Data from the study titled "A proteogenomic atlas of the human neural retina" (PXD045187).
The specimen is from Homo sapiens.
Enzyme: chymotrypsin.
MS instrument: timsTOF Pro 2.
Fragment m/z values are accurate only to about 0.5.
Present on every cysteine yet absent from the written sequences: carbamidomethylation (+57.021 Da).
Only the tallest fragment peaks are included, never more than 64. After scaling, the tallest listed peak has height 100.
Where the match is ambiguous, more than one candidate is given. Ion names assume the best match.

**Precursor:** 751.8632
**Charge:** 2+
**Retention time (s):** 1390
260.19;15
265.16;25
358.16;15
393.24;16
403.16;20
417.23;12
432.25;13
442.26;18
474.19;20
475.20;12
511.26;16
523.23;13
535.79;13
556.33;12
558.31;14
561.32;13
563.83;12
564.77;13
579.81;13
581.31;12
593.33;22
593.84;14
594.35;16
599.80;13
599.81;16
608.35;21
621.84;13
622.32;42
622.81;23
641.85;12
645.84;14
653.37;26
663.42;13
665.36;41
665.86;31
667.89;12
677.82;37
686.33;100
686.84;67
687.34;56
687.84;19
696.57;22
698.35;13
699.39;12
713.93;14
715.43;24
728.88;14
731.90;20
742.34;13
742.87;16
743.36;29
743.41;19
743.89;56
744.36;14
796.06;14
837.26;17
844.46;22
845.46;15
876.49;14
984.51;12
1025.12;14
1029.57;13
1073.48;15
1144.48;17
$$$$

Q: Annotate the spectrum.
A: [(260.19, "y2"), (715.43, "y6"), (844.46, "y7"), (1029.57, "y9"), (665.36, "y12^2"), (403.16, "b3"), (474.19, "b4"), (1073.48, "b9"), (1144.48, "b10"), (622.32, "b11^2"), (686.33, "b12^2"), (698.35, "y6-NH3"), (742.87, "p-H2O^2"), (845.46, "y7 isotope")]

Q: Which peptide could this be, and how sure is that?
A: [+42.0106]-MDNAGKEREAVQL
P(correct): 0.99

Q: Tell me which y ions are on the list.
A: y2, y6, y7, y9 and y12.

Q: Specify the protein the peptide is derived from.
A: Beta-soluble NSF attachment protein (NAPB, Q9H115), residues 1 to 13.